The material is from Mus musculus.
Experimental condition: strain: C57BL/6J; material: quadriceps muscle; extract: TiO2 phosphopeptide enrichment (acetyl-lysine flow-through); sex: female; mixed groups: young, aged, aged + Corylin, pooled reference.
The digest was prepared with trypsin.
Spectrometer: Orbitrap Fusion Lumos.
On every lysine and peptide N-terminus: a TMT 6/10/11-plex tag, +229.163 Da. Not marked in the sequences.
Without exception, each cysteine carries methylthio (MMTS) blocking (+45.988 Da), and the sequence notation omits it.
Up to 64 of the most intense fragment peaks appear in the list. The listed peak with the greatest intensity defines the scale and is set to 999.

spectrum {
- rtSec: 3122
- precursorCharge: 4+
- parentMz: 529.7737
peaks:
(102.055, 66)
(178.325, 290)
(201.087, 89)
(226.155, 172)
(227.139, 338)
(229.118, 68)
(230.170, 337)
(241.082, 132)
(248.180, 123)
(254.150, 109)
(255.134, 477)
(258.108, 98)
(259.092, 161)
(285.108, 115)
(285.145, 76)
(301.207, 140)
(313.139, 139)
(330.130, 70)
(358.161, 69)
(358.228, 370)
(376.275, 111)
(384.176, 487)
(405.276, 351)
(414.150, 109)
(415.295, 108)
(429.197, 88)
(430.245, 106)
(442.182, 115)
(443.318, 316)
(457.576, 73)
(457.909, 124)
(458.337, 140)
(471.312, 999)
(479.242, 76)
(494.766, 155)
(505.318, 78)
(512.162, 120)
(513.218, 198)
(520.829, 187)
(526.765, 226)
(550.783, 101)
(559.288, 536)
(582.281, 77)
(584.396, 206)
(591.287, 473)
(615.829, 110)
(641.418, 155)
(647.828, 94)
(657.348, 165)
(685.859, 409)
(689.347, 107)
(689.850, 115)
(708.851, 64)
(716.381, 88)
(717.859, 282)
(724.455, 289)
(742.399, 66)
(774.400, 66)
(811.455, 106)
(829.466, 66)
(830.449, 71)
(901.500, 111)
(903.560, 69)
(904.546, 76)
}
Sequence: AGLLGT[Phospho]LEEM[Oxidation]RDEK
Reliability: 99%
Runners-up: none found
PTMs: phosphorylation on T6 and oxidation on M10
Mass error: -1.5 ppm
Matched intensity: 46%
Bonds covered: 10 of 13
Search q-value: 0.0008
Source protein: Myosin-4 (Myh4, Q5SX39)
Precursor neutral mass: 2115.066 Da
Marked peaks:
ion	m/z
b3	471.31
y7-64^2+	559.29
y7^2+	591.29
b2	358.23
tag ion	230.17
a3	443.32
b6-98	724.46
y10-98^2+	717.86
y6^2+	526.77
b4	584.40
y6-64^2+	494.77
b5	641.42
b1	301.21
y9-98^2+ isotope	689.85
y1	376.28
y8-64^2+	615.83
y9-98^2+	689.35
y8^2+	647.83
y2	505.32
y7-18^2+	582.28
y11-98^2+	774.40
E immonium	102.06